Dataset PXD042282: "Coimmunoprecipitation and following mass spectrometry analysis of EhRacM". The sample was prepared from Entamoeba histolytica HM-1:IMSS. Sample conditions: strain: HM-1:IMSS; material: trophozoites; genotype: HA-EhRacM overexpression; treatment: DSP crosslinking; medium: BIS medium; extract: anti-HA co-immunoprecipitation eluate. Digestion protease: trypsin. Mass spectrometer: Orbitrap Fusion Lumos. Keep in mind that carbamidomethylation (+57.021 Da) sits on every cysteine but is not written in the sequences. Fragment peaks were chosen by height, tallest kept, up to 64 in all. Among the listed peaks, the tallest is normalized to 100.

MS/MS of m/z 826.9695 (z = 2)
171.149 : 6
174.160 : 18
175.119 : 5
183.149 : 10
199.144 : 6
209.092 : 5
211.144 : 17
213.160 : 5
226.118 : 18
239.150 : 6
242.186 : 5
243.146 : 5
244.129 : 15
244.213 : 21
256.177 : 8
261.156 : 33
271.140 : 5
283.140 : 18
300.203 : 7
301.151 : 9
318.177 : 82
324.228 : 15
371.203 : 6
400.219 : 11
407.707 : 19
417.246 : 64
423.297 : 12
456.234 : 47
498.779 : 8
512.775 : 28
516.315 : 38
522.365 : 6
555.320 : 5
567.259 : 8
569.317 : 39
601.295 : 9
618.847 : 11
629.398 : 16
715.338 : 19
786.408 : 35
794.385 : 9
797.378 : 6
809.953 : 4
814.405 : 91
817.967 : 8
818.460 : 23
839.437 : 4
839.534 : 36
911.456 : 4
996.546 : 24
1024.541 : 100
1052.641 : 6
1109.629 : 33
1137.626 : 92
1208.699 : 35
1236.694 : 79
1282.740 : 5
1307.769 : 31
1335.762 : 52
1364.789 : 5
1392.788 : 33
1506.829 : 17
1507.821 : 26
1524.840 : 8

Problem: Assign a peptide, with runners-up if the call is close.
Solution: VRDTENVPIIVVGNK [very strong, 99%]

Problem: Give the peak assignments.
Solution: b9+ (1024.541), b10+ (1137.626), b7+ (814.405), y3+ (318.177), b11+ (1236.694), y4+ (417.246), b12+ (1335.762), b8++ (456.234), b10++ (569.317), y5+ (516.315), y8+ (839.534), a7+ (786.408), a11+ (1208.699), a10+ (1109.629), b13+ (1392.788), y2+ (261.156), a12+ (1307.769), b9++ (512.775), b14+ iso1 (1507.821), a9+ (996.546), precursor-NH3++ (818.460), b7++ (407.707), b6+ (715.338), int PI (211.144), b14+ (1506.829), y6+ (629.398), int PII (324.228), y2-NH3+ (244.129), int VPII (423.297), y4-NH3+ (400.219), b11++ (618.847), int PI-CO (183.149), b5+ (601.295), y3-NH3+ (301.151), precursor-H2O++ (817.967), b2+ (256.177), b3+ (371.203), int VV (199.144), b7-NH3+ (797.378), b2-NH3+ (239.150), int PIIVV (522.365), y10+ (1052.641), int VV-CO (171.149), int VGN (271.140), y12+ (1282.740), a13+ (1364.789), int IV (213.160), y2-H2O+ (243.146), b8+ (911.456)

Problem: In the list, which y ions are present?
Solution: y2, y3, y4, y5, y6, y8, y10 and y12.

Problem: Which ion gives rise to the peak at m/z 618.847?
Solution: m/z 618.847 is assigned as b11++, that is, the first 11 residues (VRDTENVPIIV), charge 2+.